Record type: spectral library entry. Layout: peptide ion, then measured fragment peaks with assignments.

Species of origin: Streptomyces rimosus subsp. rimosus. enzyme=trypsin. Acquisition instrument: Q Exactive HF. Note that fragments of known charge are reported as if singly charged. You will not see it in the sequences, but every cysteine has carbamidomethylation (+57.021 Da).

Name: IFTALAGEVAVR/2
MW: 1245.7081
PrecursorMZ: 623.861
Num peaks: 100
86.097 999 immonium L/I
102.056 55 immonium E
110.072 116
120.081 563 immonium F
129.103 83
130.065 44
132.081 31
136.076 50
141.103 64
143.118 39 internal-VA-CO
145.097 49 internal-TA-CO
147.113 62
155.082 31 internal-TA-H2O
157.134 81 internal-AL-CO
158.093 29 y1-NH3
159.077 36 internal-GE-CO
159.092 132
169.098 63
171.113 45 internal-VA
173.093 108 internal-TA
173.129 96
175.119 261 y1
185.129 91 internal-AL
185.165 56
187.073 34 internal-GE
187.108 51
197.129 69
201.124 96
205.098 89
215.104 73
215.139 264
216.115 30
219.150 49
225.124 51
226.155 30
231.114 49 internal-FT-H2O
233.165 489 a2
243.134 205
244.166 145
249.123 63 internal-FT
261.160 313 b2
268.166 95 internal-TAL-H2O
286.141 92 internal-GEV
286.177 111 internal-TAL
296.161 72
302.152 140 internal-FTA-H2O
314.171 148
320.161 76 internal-FTA
326.168 40
339.203 46
344.198 123 b3-H2O
345.229 60 y3
357.215 40 internal-TALA
362.208 125 b3
383.195 44
387.242 54
388.228 39
400.198 97
405.255 41
415.235 125 b4-H2O
433.246 90 b4
444.294 151 y4
466.254 31
485.188 54
486.271 39
487.300 35
499.268 74
529.302 31
573.341 60 y5
590.309 111
612.351 37 y6-H2O
616.336 92
630.358 613 y6
661.345 184
701.395 871 y7
732.384 220
742.365 72
744.377 197
802.415 38
814.479 531 y8
819.415 517
841.433 48
857.454 30
859.429 89
862.468 38
885.516 374 y9
888.508 31
912.460 79
932.502 190
944.495 92
968.554 42 y10-H2O
986.564 743 y10
996.554 34
1003.537 141
1043.535 75
1069.540 46
1100.580 29
1112.603 50
1115.622 93 y11-H2O
1133.632 97 y11
Confidence: 99%

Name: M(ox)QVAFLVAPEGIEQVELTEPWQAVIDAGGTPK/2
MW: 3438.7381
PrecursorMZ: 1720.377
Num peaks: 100
244.166 72 y2
276.102 150 b2
328.187 33 y3-NH3
332.196 41 internal-AFL
375.170 240 b3
382.209 29 b4-CH4SO
397.208 26 internal-VAPE
412.200 28 internal-PWQ
429.219 40
431.267 71 internal-VAFL
446.205 207 b4
459.257 78 y5
483.236 28 internal-PWQA
501.244 25
526.252 52 internal-PEGIE
530.289 104 y6
531.303 29
542.299 62
559.318 29
565.281 62 a5
576.249 32 b5-NH3
578.304 26
582.305 38 internal-PWQAV
593.275 161 b5
614.324 35
625.333 26
642.364 81 b6-CH4SO
645.320 174 y7
654.308 59 internal-PEGIEQ
658.369 40
661.337 51
664.317 26
678.366 84 a6
689.334 76 b6-NH3
695.395 34
706.359 251 b6
713.404 47
725.362 36
729.411 35
732.381 35
741.430 63 b7-CH4SO
745.423 42
753.380 94
758.403 180 y8
763.383 38
777.406 127
788.405 45 b7-NH3
805.427 204 b7
810.414 38
812.475 71
824.417 60
831.444 25
848.474 28 a8
857.473 93 y9
859.451 35
876.465 176 b8
882.422 79
928.512 122 y10
953.461 45
995.504 71
1038.547 46
1056.570 64 y11
1066.539 43
1078.537 65
1096.549 67
1167.595 29
1182.589 34
1207.586 61
1225.594 82
1242.648 29 y12
1296.641 41
1321.690 62 y13-H2O
1339.702 707 y13
1345.659 43
1450.734 54 y14-H2O
1468.744 183 y14
1551.775 26 y15-H2O
1569.791 219 y15
1682.877 162 y16
1707.835 25
1793.903 53 y17-H2O
1811.918 246 y17
1910.991 91 y18
2023.027 29
2035.005 71
2038.052 29
2040.043 29
2168.094 103 y20
2321.116 28
2338.193 113 y22
2467.219 34 y23
2546.250 127
2546.298 27 y24-H2O
2564.265 999
2618.289 74 y25-NH3
2635.296 380
2635.321 83 y25
2734.364 130
2847.451 45
3440.664 33
Confidence: 99%

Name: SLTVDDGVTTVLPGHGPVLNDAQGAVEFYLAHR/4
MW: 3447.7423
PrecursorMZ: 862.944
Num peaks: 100
256.166 36
258.147 31 internal-GVT
272.124 26 internal-DGV
284.161 342 b3-H2O
288.084 89 internal-DDG
292.134 45
302.172 205 b3
312.180 85 y2
316.150 68 internal-TVD
355.236 51
359.156 39
383.224 145
387.152 66 internal-VDDG
431.177 31 internal-TVDD
449.241 36
470.191 56
488.200 38
496.302 81 y4
545.289 37 internal-PGHGPV
553.224 36
555.281 38
569.258 45
571.237 38
647.310 42
652.284 46
658.373 41
659.357 161 y5
660.331 160
670.304 89 b7-H2O
671.319 32
688.315 45 b7
702.346 27
740.373 77
769.372 38 b8-H2O
793.433 34
794.407 26
799.421 67
801.409 40
806.433 250 y6
839.440 53
852.431 53 y15²⁺
858.449 27 parent-H2O⁴⁺
875.409 81
887.440 177
910.481 67
917.468 29 y7-H2O
932.475 58
935.478 449 y7
958.482 71
981.515 63
989.483 53 b10
991.526 31
992.513 27
1000.523 76
1034.543 340 y8
1045.557 84
1047.541 94 y19²⁺
1052.537 91
1068.522 28
1070.548 60 b11-H2O
1086.538 82
1090.545 93
1105.585 122 y9
1122.568 41
1143.556 61
1145.575 35 y10-NH3
1150.574 42
1162.604 496 y10
1199.611 30 b25-NH3²⁺
1209.616 117
1215.591 26
1219.584 33
1222.589 31
1271.664 38
1272.646 50 y11-H2O
1290.664 190 y11
1301.679 53
1345.667 36
1361.698 111 y12
1421.690 62
1476.725 60 y13
1510.716 107
1590.776 82 y14
1703.862 42 y15
1855.882 48
1857.867 55
1899.979 32 y17
1956.990 94 y18
1957.033 40
1958.940 27
2095.055 92
2151.075 54 y20
2230.115 195 y21-H2O
2248.133 999 y21
2343.188 46 y22-H2O
2361.221 304 y22
2460.287 112 y23
2561.334 132 y24
2644.364 62 y25-H2O
2662.379 390 y25
Confidence: 99%